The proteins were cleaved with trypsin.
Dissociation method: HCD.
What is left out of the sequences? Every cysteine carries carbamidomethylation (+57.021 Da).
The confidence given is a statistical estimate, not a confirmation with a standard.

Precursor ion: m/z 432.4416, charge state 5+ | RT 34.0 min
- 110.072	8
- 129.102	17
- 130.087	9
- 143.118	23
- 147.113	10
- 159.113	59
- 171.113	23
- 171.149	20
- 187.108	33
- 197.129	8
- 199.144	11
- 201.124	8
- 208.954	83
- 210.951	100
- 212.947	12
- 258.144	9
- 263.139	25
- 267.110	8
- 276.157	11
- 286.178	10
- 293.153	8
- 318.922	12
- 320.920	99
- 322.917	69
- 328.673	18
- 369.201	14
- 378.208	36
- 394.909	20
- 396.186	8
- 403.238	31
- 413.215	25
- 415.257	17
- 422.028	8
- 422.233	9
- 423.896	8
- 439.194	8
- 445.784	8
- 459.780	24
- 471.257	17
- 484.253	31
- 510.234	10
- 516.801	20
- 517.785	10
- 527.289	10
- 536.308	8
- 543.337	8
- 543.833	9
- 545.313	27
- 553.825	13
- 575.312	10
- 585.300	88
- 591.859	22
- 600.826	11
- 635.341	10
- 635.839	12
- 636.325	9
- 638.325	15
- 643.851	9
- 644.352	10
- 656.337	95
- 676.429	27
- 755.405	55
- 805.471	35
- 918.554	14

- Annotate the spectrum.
  imm H = 110.072, a2 = 129.102, y1-NH3 = 130.087, int(VA-CO) = 143.118, y1 = 147.113, int(SV-CO) = 159.113, int(VA) = 171.113, int(VV-CO) = 171.149, int(SV) = 187.108, int(VV) = 199.144, y2-H2O = 258.144, int(HE) = 267.110, y2 = 276.157, int(SVV) = 286.178, y5++ = 293.153, y6++ = 328.673, y7-H2O++ = 369.201, y7++ = 378.208, y3-NH3 = 396.186, b7++ = 403.238, y3 = 413.215, int(TAHE) = 439.194, b8++ = 459.780, y9++ = 471.257, y4 = 484.253, b9++ = 516.801, b10-H2O++ = 536.308, b10++ = 545.313, y5 = 585.300, b11-NH3++ = 600.826, y6-H2O = 638.325, b12-H2O++ = 643.851, b12-H2O++ isotope = 644.352, y6 = 656.337, b6 = 676.429, y7 = 755.405, b7 = 805.471, b8 = 918.554

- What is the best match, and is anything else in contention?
  VGHRIIEINGQSVVATAHEK - 99%

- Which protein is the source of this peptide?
  Amyloid-beta A4 precursor protein-binding family A member 2 (APBA2, Q99767), residues 696 to 715.

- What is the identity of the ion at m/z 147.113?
  m/z 147.113 is due to y1, that is, the last residue (K), charge 1+.

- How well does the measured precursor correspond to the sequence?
  The calculated m/z comes out at 432.4404, for an error of +2.9 ppm.